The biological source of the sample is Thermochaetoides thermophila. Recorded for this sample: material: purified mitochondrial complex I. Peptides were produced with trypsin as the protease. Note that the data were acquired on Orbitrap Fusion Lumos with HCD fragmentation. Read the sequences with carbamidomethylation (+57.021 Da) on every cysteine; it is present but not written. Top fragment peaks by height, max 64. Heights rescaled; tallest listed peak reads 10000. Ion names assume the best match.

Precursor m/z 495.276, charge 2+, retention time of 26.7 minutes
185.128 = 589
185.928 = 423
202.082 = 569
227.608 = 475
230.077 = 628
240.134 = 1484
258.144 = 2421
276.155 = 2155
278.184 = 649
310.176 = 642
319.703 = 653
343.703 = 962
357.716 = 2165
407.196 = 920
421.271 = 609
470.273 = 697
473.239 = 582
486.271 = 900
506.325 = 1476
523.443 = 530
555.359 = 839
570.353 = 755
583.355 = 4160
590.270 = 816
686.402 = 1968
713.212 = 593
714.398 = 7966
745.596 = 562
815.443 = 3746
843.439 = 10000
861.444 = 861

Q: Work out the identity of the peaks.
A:
276.155	y(2) +EK
407.196	y(3) +M
185.128	b(2) +AL
470.273	b(4) +RE
583.355	b(5) +L
714.398	b(6) +M
843.439	b(7) +E
258.144	y(2)-H2O
555.359	a(5)
686.402	a(6)
815.443	a(7)
486.271	parent-H2O²⁺

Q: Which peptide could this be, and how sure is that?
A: ALRELMEK
Assignment confidence: almost certain, 99%

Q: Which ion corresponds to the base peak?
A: m/z 843.439: b(7), the first 7 residues (ALRELME), charge 1+.